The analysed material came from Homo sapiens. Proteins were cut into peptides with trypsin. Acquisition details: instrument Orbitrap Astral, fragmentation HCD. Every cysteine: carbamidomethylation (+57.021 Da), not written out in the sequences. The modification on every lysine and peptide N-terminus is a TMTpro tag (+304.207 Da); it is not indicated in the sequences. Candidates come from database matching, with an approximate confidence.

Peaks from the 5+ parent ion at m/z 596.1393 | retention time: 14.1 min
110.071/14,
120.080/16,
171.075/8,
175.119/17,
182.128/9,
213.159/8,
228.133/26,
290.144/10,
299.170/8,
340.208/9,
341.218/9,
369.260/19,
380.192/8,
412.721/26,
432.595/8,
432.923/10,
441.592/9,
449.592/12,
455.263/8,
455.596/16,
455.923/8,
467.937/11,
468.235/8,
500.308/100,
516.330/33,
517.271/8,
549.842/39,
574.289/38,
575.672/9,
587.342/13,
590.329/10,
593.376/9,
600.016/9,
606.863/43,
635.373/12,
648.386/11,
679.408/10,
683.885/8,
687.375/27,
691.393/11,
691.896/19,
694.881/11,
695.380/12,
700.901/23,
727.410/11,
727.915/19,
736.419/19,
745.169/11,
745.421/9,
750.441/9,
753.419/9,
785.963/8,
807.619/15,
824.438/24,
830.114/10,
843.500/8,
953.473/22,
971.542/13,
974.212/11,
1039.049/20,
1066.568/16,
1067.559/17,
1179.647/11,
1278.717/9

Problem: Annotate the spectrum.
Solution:
m/z 110.071: H immonium
m/z 120.080: F immonium
m/z 175.119: y1
m/z 213.159: internal-VL
m/z 228.133: internal-VQ
m/z 290.144: y2
m/z 299.170: internal-AVQ
m/z 341.218: internal-QVL
m/z 369.260: b1²⁺
m/z 380.192: internal-IEH
m/z 412.721: y7²⁺
m/z 468.235: y8-H2O²⁺
m/z 500.308: b3²⁺
m/z 517.271: y4
m/z 549.842: b4²⁺
m/z 574.289: y5
m/z 590.329: y10²⁺
m/z 606.863: b5²⁺
m/z 648.386: b6-H2O²⁺
m/z 687.375: y6
m/z 691.896: b7-H2O²⁺
m/z 694.881: y12-H2O²⁺
m/z 695.380: y12-NH3²⁺
m/z 700.901: b7²⁺
m/z 727.410: b8-H2O²⁺
m/z 727.915: b8-NH3²⁺
m/z 736.419: b8²⁺
m/z 753.419: y13²⁺
m/z 785.963: b9²⁺
m/z 824.438: y7
m/z 953.473: y8
m/z 1066.568: y9
m/z 1179.647: y10
m/z 1278.717: y11

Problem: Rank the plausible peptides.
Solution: KFDVNTSAVQVLIEHIGNLDR - 99%

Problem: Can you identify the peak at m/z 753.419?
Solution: Ion y13²⁺ is the peak at m/z 753.419: the last 13 residues (VQVLIEHIGNLDR), charge 2+.

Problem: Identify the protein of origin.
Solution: Clathrin heavy chain 1 (CLTC, Q00610), residues 1074 to 1094.